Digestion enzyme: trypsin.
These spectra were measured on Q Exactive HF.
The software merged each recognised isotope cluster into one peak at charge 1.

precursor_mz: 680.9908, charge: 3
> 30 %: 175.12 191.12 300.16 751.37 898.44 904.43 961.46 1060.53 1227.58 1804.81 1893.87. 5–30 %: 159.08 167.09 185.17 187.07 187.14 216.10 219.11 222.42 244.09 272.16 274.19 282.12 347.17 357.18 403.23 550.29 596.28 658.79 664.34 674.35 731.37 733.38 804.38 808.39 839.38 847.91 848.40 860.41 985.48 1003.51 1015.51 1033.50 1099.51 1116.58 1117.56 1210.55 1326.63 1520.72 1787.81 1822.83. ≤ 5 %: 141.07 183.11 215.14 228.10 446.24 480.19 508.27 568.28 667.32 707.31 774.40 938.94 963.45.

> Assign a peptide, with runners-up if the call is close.
FAQSSH(+57.02)VQNSFSNFEVR - highly likely, 90%

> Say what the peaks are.
y(15)-H2O+: 1804.81
y(6)+: 751.37
y(16)+: 1893.87
a(2)+: 191.12
y(10)+: 1227.58
y(1)+: 175.12
y(7)+: 898.44
y(2)+: 274.19
y(9)+: 1099.51
b(2)+: 219.11
y(8)+: 985.48
y(14)++: 847.91
y(11)+: 1326.63
y(5)+: 664.34
y(15)+: 1822.83
y(13)++: 804.38
b(3)+: 347.17
internal QS: 216.10
y(4)+: 550.29
y(12)+: 1520.72
y(3)+: 403.23
y(14)-NH3++: 839.38
internal SH(+57.02): 282.12
y(10)-NH3+: 1210.55
y(16)-NH3++: 938.94

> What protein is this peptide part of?
Nucleoporin POM33 (SMACR_00774, A0A8S8ZVA8), residues 222 to 238.